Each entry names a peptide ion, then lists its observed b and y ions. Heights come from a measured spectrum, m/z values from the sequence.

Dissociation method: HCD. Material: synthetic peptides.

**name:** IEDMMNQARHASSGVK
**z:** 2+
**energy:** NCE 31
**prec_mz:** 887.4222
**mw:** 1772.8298
     Ion m/z       I(rel)   assignment
     147.113           16           y1
     243.134            6           b2
     303.203            7           y3
     358.161           23           b3
     390.235           24           y4
     477.267           29           y5
     548.304           16           y6
     643.325            6        y12²⁺
     649.292           15        b11²⁺
     685.363           20           y7
     692.808            7        b12²⁺
     708.845          100        y13²⁺
     736.324            4        b13²⁺
     764.835           76        b14²⁺
     766.359           50        y14²⁺
     814.369           73        b15²⁺
     830.880           24        y15²⁺
     912.501           21           y9
    1040.560            5          y10
    1089.482           23           b9
    1154.603           17          y11
    1226.541           14          b10
    1297.578           18          b11
    1384.610            9          b12
    1627.732            6          b15
END

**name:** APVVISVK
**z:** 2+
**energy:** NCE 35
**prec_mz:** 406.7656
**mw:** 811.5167
     Ion m/z       I(rel)   assignment
     147.113           54           y1
     169.097           42           b2
     246.181           17           y2
     268.166           17           b3
     333.213           43           y3
     367.234           10           b4
     371.247          100         y7²⁺
     446.297           46           y4
     480.318            6           b5
     545.366           93           y5
     644.434           75           y6
     741.487           16           y7
END

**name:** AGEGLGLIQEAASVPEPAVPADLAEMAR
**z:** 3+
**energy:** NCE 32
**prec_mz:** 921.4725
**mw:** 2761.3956
     Ion m/z       I(rel)   assignment
     175.119            4           y1
     258.108            3           b3
     377.197            4           y3
     428.214            2           b5
     487.242           10         y9²⁺
     506.239            2           y4
     536.776            4        y10²⁺
     577.276            3           y5
     598.320            6           b7
     620.821           12        y12²⁺
     690.360           12           y6
     711.404            5           b8
     733.869            2        y14²⁺
     805.387            7           y7
     839.462            4           b9
     876.424            5           y8
     968.505            8          b10
     973.477          100           y9
    1039.542            5          b11
    1072.546           10          y10
    1110.579            6          b12
    1143.583            4          y11
    1197.611            3          b13
    1240.635           30          y12
    1296.679            2          b14
    1369.678            2          y13
    1466.731           25          y14
END

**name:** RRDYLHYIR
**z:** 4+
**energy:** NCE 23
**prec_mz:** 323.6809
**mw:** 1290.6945
     Ion m/z       I(rel)   assignment
     157.108            2         b2²⁺
     175.119           19           y1
     214.622           24         b3²⁺
     226.137           23         y3²⁺
     281.152           38         b6³⁺
     288.203           58           y2
     294.666           13         y4²⁺
     296.154           31         b4²⁺
     313.210            1           b2
     327.171            1         y7³⁺
     335.507            3         b7³⁺
     351.208            4         y5²⁺
     352.696           78         b5²⁺
     379.205            4         y8³⁺
     421.225           90         b6²⁺
     428.236            1           b3
     432.740            5         y6²⁺
     451.266          100           y3
     490.253            3         y7²⁺
     502.757            4         b7²⁺
     588.325            7           y4
     591.300            1           b4
     701.409            1           y5
     704.384            3           b5
END

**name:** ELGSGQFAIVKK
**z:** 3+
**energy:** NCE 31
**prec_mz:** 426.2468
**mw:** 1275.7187
     Ion m/z       I(rel)   assignment
     147.113           54           y1
     243.134            7           b2
     244.184            3         y4²⁺
     275.208           34           y2
     353.237            5         y6²⁺
     374.276           27           y3
     417.266            4         y7²⁺
     445.777           44         y8²⁺
     487.360           28           y4
     489.293           22         y9²⁺
     517.803          100        y10²⁺
     558.397           33           y5
     705.466           53           y6
     890.546            9           y8
END